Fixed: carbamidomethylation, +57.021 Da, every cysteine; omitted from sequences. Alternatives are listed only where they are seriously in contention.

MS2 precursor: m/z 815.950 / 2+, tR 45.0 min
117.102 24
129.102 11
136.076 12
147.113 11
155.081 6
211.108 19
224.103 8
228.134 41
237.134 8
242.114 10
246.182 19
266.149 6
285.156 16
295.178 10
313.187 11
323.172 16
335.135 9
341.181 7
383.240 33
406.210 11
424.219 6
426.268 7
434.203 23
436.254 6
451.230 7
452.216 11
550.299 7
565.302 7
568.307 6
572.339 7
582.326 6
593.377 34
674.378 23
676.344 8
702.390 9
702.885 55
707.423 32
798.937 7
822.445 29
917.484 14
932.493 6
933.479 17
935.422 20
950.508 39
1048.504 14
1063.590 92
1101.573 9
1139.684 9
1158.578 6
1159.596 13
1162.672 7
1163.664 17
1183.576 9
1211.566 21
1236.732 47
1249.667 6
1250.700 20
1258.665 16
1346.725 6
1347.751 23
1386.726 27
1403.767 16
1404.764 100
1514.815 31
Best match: VQGPSVLQDNPLHVK
Chance of being right: 99%
Modifications: none
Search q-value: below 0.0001
Source protein: Heterokaryon incompatibility domain-containing protein (SMACR_08522, A0A8S8ZHQ2)
Location: 744-758
Taxon: Sordaria macrospora
Order not shown by the fragments: V1-Q2, P4-V6, P11-L12
Labelled peaks:
* 147.113 = y1
* 246.182 = y2
* 383.240 = y3
* 593.377 = y5
* 707.423 = y6
* 822.445 = y7
* 950.508 = y8
* 1063.590 = y9
* 1403.767 = y13
* 702.390 = y13(2+)
* 228.134 = b2
* 285.156 = b3
* 568.307 = b6
* 129.102 = y1-18
* 932.493 = y8-18
* 933.479 = y8-17
* 1386.726 = y13-17
* 211.108 = b2-17
* 451.230 = b5-18
* 452.216 = b5-17
* 550.299 = b6-18
* 155.081 = internal-GP
* 224.103 = internal-GPS-18
* 237.134 = internal-HV
* 242.114 = internal-GPS
* 341.181 = internal-GPSV
Probable co-eluting peptide: RAETFQSDIYPPATGLKPAVSAK [z=3] - y6 572.339, b8 935.422, b9 1048.504, y12 1139.684, b10 1211.566, y13 1236.732

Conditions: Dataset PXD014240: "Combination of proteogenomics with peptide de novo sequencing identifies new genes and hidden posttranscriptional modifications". The sample was taken from Sordaria macrospora. Digest: trypsin.